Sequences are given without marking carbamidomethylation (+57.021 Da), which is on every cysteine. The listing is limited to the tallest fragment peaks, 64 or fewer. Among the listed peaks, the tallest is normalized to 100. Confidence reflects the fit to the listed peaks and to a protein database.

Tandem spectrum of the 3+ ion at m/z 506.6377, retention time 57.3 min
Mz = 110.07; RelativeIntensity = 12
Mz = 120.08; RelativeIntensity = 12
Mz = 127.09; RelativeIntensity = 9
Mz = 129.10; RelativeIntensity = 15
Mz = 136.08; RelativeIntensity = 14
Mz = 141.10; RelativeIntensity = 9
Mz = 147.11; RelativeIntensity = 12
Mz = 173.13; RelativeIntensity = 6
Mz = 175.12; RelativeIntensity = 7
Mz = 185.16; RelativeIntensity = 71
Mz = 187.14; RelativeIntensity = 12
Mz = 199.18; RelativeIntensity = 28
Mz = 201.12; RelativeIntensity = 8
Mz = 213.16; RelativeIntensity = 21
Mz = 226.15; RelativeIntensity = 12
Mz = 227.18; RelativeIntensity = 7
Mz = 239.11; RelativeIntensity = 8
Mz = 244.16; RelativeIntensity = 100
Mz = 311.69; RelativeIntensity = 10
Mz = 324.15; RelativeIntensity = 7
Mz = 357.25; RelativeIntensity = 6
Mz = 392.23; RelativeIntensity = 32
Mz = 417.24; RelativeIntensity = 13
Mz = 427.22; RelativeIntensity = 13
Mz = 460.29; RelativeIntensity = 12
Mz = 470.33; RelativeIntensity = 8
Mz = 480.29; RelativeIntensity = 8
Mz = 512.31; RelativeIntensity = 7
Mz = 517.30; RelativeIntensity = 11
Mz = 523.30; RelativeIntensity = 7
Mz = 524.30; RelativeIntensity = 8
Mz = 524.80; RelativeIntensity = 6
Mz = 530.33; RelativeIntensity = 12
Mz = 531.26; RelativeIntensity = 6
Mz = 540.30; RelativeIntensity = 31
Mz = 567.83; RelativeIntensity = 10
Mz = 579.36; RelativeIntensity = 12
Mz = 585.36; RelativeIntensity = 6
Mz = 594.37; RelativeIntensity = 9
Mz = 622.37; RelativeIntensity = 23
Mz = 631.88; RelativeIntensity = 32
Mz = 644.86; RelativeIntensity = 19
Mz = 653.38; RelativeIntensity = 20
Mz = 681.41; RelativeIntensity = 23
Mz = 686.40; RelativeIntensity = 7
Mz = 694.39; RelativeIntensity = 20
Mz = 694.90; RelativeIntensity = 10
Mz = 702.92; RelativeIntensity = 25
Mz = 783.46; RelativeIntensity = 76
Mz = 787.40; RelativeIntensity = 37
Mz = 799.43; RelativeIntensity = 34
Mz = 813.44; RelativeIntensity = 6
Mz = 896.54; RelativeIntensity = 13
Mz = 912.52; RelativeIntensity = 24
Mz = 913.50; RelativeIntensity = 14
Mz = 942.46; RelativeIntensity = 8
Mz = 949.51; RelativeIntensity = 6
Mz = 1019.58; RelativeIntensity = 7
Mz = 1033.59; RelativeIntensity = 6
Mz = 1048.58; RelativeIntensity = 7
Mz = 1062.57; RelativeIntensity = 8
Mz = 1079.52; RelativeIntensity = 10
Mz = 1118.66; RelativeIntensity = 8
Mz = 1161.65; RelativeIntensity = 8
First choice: IVK(carb)THLPTDLLPK
Confidence: high
PTMs: carbamylation on K3
Formula: C70H120N18O19
Share of listed intensity explained: 61%
Backbone bonds with an ion: 12 of 12
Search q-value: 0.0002
Protein: Sulfotransferase 1B1 (SULT1B1, O43704)
Taxon: Homo sapiens
Order not fixed by the main ion series: none
Assigned peaks: 147.11 (y1) | 244.16 (y2) | 357.25 (y3) | 470.33 (y4) | 585.36 (y5) | 686.40 (y6) | 783.46 (y7) | 392.23 (y7 2+) | 896.54 (y8) | 1033.59 (y9) | 517.30 (y9 2+) | 567.83 (y10 2+) | 653.38 (y11 2+) | 702.92 (y12 2+) | 213.16 (b2) | 622.37 (b5) | 311.69 (b5 2+) | 1048.58 (b9) | 524.80 (b9 2+) | 1161.65 (b10) | 129.10 (y1-H2O) | 226.15 (y2-H2O) | 644.86 (y11-NH3 2+) | 185.16 (a2) | 594.37 (a5) | 199.18 (internal-LL-CO) | 227.18 (internal-LL) | 239.11 (internal-TH) | 427.22 (internal-LPTD) | 523.30 (internal-K(carb)THL) | 540.30 (internal-PTDLL) | 110.07 (imm H)

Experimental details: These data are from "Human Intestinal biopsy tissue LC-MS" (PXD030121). Derived from Homo sapiens. The sample: material: colon biopsy tissue; clinical group: severe ulcerative colitis; treatment: none (no infliximab history). The digesting enzyme was trypsin. MS2 spectra: HCD, acquired on Orbitrap Exploris 480.